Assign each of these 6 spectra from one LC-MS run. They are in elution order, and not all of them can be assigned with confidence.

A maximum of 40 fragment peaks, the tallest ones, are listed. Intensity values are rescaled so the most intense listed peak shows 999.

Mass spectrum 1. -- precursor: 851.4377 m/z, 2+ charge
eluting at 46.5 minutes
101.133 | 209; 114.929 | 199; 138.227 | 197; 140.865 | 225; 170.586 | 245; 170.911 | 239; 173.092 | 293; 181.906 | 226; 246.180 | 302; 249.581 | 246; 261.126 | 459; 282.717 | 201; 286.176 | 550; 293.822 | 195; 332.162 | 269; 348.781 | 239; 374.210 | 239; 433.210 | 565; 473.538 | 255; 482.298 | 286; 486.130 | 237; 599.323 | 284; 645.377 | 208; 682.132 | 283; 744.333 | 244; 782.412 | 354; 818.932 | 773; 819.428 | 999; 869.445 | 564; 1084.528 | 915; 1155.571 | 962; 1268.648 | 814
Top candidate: TALM(ox)LASQSGQHDVVK via the M+1 peak, probability 0.99
Monoisotopic mass: 1699.8563 Da
Fragment ions: b2 = 173.092, y2 = 246.180, int LM(ox) = 261.126, b3 = 286.176, int ALM(ox) = 332.162, int LM(ox)L = 374.210, b4 = 433.210, b5-CH4SO = 482.298, b6-H2O = 599.323, y7 = 782.412, precursor-CH4SO^2 = 818.932, precursor-CH4SO^2 isotope = 819.428, y8 = 869.445, y10 = 1084.528, y11 = 1155.571, y12 = 1268.648

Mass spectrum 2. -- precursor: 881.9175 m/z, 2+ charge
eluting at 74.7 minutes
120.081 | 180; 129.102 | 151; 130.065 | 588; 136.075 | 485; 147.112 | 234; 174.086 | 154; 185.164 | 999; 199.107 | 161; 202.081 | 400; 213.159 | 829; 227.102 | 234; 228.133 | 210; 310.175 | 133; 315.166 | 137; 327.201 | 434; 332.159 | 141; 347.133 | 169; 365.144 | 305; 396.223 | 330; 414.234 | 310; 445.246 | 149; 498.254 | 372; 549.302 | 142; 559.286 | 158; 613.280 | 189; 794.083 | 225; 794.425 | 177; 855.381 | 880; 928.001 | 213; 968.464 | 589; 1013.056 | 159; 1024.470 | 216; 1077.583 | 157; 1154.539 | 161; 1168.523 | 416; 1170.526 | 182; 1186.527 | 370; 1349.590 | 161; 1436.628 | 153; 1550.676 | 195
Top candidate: VLNSYW(diox)INQDSTYK, probability 0.90
Monoisotopic mass: 1761.8210 Da | Protein match: Ribosomal protein L15 (AXG93_1130s1390, A0A176VJD1) | Residues: 115-128
Fragment ions: y1-H2O = 129.102, imm Y = 136.075, y1 = 147.112, int NS-CO = 174.086, a2 = 185.164, int NS = 202.081, b2 = 213.159, int LN = 228.133, y2 = 310.175, int LNS = 315.166, b3 = 327.201, int W(diox)I = 332.159, int NSY-H2O = 347.133, int NSY = 365.144, b4-H2O = 396.223, b4 = 414.234, y4 = 498.254, b5-H2O = 559.286, y5 = 613.280, y7 = 855.381, y8 = 968.464, y9-H2O = 1168.523, y9 = 1186.527, y10 = 1349.590, y11 = 1436.628, y12 = 1550.676

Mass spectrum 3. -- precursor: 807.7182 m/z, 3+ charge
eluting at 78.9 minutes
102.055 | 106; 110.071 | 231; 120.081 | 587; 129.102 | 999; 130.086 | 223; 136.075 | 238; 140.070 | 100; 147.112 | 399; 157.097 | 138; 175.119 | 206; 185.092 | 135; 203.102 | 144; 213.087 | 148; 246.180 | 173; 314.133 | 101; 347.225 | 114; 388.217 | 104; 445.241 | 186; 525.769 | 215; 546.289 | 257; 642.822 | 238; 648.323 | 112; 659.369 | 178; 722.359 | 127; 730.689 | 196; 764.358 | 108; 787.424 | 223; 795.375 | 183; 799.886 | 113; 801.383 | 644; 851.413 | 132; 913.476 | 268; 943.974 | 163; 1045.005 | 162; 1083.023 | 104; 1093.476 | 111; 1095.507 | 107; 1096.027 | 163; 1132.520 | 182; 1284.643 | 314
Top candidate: ETTSDGKELFFDHGAQYFTVK via the M+1 peak, probability 0.90
Monoisotopic mass: 2419.1332 Da
Fragment ions: a1 = 102.055, imm H = 110.071, imm F = 120.081, y1-H2O = 129.102, y1-NH3 = 130.086, imm Y = 136.075, y1 = 147.112, a2 = 203.102, b2-H2O = 213.087, y2 = 246.180, b3-H2O = 314.133, y3 = 347.225, y9^2 = 525.769, y19^3 = 730.689, precursor-H2O^3 = 801.383, y14^2 = 851.413, y8 = 913.476, y16^2 = 943.974, y18^2 = 1045.005

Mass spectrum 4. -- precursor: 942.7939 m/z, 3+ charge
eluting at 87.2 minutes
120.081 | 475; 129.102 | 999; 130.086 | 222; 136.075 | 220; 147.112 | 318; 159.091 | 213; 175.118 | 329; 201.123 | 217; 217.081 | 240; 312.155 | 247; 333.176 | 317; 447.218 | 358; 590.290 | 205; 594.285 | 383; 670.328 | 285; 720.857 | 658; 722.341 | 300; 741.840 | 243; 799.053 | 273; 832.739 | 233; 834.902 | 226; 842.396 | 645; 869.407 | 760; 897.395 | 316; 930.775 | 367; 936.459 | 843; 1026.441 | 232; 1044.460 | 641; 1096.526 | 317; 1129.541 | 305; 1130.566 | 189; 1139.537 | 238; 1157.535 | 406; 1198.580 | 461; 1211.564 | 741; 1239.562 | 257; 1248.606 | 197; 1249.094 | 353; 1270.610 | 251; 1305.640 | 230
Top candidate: ESLTHDDVFILDTKDNIFQFNGEK via the M+1 peak, probability 0.99
Monoisotopic mass: 2824.3556 Da
Fragment ions: imm F = 120.081, y1-H2O = 129.102, y1-NH3 = 130.086, y1 = 147.112, int SL = 201.123, b2 = 217.081, b3-H2O = 312.155, y3 = 333.176, y4 = 447.218, y5 = 594.285, y11^2 = 670.328, y12^2 = 720.857, y6 = 722.341, y21^3 = 832.739, y14^2 = 834.902, y7 = 869.407, b8 = 897.395, precursor-H2O^3 = 936.459, b9-H2O = 1026.441, b9 = 1044.460, y9 = 1096.526, y19^2 = 1129.541, b10-H2O = 1139.537, b10 = 1157.535, y10 = 1211.564, y21^2 = 1248.606, b11 = 1270.610

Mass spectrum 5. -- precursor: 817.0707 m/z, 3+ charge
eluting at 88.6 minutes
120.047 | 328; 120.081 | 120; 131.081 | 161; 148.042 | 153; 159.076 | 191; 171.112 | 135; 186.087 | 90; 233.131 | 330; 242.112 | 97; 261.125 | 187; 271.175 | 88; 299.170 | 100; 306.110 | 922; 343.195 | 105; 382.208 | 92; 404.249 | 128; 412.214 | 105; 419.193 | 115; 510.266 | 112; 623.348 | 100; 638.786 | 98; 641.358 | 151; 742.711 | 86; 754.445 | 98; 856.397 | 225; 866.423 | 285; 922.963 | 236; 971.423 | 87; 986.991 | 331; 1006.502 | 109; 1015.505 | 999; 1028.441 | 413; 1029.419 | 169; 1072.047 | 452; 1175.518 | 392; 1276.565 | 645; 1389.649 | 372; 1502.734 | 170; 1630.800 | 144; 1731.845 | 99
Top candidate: SAM(ox)LGGALTGALLTFGDSSYDKEK via the M+1 peak, probability 0.99
Monoisotopic mass: 2447.1890 Da | Protein match: Uncharacterized protein (AXG93_392s1390, A0A176WQ93) | Residues: 102-125
Fragment ions: imm F = 120.081, a2 = 131.081, b2 = 159.076, int LG = 171.112, int GGA = 186.087, int M(ox)L-CO = 233.131, b3-CH4SO = 242.112, int M(ox)L = 261.125, int LGGA = 299.170, b3 = 306.110, int GALT = 343.195, y3 = 404.249, b5-CH4SO = 412.214, b4 = 419.193, y11^2 = 638.786, y7 = 856.397, y16^2 = 866.423, y17^2 = 922.963, y8 = 971.423, y19^2 = 986.991, y20-H2O^2 = 1006.502, y20^2 = 1015.505, y9 = 1028.441, y21^2 = 1072.047, y10 = 1175.518, y11 = 1276.565, y12 = 1389.649, y13 = 1502.734, y15 = 1630.800, y16 = 1731.845

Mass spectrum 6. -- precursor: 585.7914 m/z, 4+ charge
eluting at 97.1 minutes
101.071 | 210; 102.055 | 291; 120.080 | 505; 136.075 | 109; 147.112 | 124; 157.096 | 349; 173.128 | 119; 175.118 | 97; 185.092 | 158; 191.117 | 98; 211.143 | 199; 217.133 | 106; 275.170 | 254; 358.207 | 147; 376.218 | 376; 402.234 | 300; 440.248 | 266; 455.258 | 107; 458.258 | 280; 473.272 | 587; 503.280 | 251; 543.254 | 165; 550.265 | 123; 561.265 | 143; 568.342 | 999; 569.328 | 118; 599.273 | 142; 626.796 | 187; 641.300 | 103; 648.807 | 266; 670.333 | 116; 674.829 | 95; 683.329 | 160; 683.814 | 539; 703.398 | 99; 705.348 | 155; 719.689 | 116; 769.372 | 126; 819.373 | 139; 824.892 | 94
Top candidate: SPFAGTIEQIVANVGDTVTPGTK plus a calcium ion in place of two protons (+37.947 Da), site not determined, probability 0.40
Fragment ions: imm Q = 101.071, imm E = 102.055, imm F = 120.080, y1 = 147.112, a2 = 157.096, b2 = 185.092, y4 = 402.234, y5 = 503.280, b6-H2O = 543.254, b6 = 561.265, y12^2 = 599.273, y13^2 = 648.807, y7 = 703.398, y14^2 = 705.348, y15^2 = 769.372, y16-H2O^2 = 824.892

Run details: The sample is from Marchantia polymorpha. Sample conditions: run type: fraction series; material: thallus with rhizoids; pooled conditions: Tak-1, Tak-2, Mpfer-1, Mpmri-1; extract: strong cation exchange fractionation; fraction: SCX fraction 8. The digestion used trypsin. Setup: Q Exactive Plus, HCD.